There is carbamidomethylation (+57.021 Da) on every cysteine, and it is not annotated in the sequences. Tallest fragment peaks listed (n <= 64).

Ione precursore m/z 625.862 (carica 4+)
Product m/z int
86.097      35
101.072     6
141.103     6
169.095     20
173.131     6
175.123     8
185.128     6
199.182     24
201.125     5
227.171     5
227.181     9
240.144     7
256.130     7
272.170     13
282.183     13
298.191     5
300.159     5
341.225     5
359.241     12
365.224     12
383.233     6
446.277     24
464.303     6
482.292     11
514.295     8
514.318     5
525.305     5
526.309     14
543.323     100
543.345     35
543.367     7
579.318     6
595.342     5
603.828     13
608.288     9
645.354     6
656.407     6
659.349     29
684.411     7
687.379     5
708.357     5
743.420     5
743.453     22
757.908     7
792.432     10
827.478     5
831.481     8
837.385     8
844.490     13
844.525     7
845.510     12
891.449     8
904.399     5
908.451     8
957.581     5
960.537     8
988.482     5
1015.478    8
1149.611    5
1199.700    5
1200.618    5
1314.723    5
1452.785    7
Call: LLPALTVLDIHDNQLTSLPSAIR - 90%
Formula: C112H190N30O34
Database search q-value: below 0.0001
Taxon: Homo sapiens
Peak annotations:
86.10 L/I immonium
101.07 Q immonium
173.13 internal-TV-28
175.12 y(1)
185.13 internal-AL
199.18 a(2)
201.13 internal-TV
227.17 b(2)
256.13 internal-PSA
272.17 y(5)^2+
282.18 internal-LPA
359.24 y(3)
383.23 internal-PALT
446.28 y(4)
525.31 y(5)-18
526.31 y(5)-17
543.32 y(5)
656.41 y(6)
743.45 y(7)
827.48 y(8)-17
844.49 y(8)
957.58 y(9)
1199.70 y(11)
1314.72 y(12)

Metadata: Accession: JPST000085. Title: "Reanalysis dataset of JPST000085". Species sampled: Homo sapiens. Sample details: strain: 585A1 induced pluripotent stem cell line; material: cells. Protein digestion was performed with trypsin. The spectra were recorded on TripleTOF 5600.